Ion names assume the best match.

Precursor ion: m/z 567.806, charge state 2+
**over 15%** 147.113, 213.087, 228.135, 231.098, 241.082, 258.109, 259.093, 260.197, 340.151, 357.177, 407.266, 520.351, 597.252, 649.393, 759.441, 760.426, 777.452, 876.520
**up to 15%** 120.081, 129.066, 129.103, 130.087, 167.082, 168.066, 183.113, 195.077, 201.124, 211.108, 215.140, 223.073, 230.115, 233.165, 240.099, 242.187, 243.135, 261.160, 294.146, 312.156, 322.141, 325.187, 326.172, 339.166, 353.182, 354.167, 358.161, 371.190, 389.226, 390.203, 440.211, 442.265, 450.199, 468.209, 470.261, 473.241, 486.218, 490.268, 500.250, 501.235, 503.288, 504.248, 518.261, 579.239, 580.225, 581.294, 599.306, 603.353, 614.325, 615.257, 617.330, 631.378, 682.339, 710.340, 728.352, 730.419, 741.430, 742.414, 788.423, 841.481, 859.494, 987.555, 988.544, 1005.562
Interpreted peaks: 120.081 [imm. F], 129.103 [y(1)-H2O], 130.087 [y(1)-NH3], 147.113 [y(1)], 215.140 [EI-CO internal], 228.135 [VQ internal], 230.115 [QE-CO internal], 231.098 [a(2)], 233.165 [IF-CO internal], 240.099 [QE-H2O internal], 241.082 [b(2)-H2O], 242.187 [y(2)-H2O], 243.135 [EI internal], 258.109 [QE internal], 259.093 [b(2)], 260.197 [y(2)], 261.160 [IF internal], 339.166 [EVQ-H2O internal], 340.151 [b(3)-H2O], 353.182 [QEI-H2O internal], 357.177 [EVQ internal], 358.161 [b(3)], 371.190 [QEI internal], 389.226 [y(6)++], 390.203 [EIF internal], 407.266 [y(3)], 468.209 [b(4)-H2O], 470.261 [VQEI internal], 486.218 [b(4)], 503.288 [y(8)++], 518.261 [QEIF internal], 520.351 [y(4)], 597.252 [b(5)-H2O], 615.257 [b(5)], 631.378 [y(5)-H2O], 649.393 [y(5)], 710.340 [b(6)-H2O], 728.352 [b(6)], 759.441 [y(6)-H2O], 760.426 [y(6)-NH3], 777.452 [y(6)], 859.494 [y(7)-NH3], 876.520 [y(7)], 987.555 [y(8)-H2O], 988.544 [y(8)-NH3], 1005.562 [y(8)]
Candidates, best first:
#1 EEVQEIFLK | confident, 99%
Modifications: none
Formula: C52H83N11O17
Monoisotopic mass: 1133.5968 Da
Share of listed intensity explained: 87%
Bonds covered: 8 of 8
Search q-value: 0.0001
Precursor neutral mass: 1133.597 Da
Stretches of unproven order: none

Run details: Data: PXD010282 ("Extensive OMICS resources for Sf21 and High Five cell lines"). The study covers Spodoptera frugiperda and Trichoplusia ni. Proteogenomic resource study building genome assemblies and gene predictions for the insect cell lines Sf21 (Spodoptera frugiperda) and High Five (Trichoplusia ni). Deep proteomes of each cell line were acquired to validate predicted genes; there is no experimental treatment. The sample: strain: High Five; material: cells; extract: tryptic peptides, high pH reversed-phase prefractionated; method: MaxQuant Andromeda peak list, HCD FTMS. Proteolytic enzyme: trypsin. Multiply charged fragments may be listed at their singly charged m/z, since the data were charge-deconvoluted.